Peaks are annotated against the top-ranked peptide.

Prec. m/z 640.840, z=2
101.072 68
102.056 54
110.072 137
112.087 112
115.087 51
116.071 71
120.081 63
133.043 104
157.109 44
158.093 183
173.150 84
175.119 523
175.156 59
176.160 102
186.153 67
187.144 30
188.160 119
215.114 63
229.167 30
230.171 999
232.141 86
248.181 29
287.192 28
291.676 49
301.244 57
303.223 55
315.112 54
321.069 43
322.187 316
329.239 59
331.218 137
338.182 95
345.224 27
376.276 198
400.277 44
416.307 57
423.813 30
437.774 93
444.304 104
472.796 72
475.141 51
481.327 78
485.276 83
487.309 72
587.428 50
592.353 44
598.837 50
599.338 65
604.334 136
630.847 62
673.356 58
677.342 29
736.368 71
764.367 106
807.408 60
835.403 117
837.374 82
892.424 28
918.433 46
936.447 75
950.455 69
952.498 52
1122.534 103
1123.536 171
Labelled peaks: Imm-R-NH3 112.087, Imm-C(cam) 133.043, y1-H2O 157.109, y1-NH3 158.093, y1 175.119, y2-NH3 215.114, tag ion 230.171, y2 232.141, a1 303.223, b1 331.218, y3 345.224, a2 416.307, b2 444.304, b3 604.334, y6 677.342, a4 736.368, b4 764.367, a5 807.408, b5 835.403, y7 837.374, b6-H2O 918.433, b6 936.447, y8 950.455
Possible sequences:
1. [+229.1629]-TLC[+57.0215]C[+57.0215]ATIGR - 99%
PTMs: a TMT 6/10/11-plex tag on the N-terminus, carbamidomethylation on C3 and carbamidomethylation on C4; Molecular formula: C49[13C]4H94N15[15N]O16S2; Calculated mass: 1279.6580 Da; Matched intensity: 52%; Cleavages seen: 8 of 8; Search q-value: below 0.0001; Source protein: Fibrillin-2 (Fbn2, Q61555); Position in protein: 237-245; Species: Mus musculus; Order not shown by the fragments: none

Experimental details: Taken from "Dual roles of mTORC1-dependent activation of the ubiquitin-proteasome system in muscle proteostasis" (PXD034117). Sample origin: Mus musculus. Recorded for this sample: material: skeletal muscle. Proteins were subjected to digestion with trypsin. The instrument was Q Exactive HF.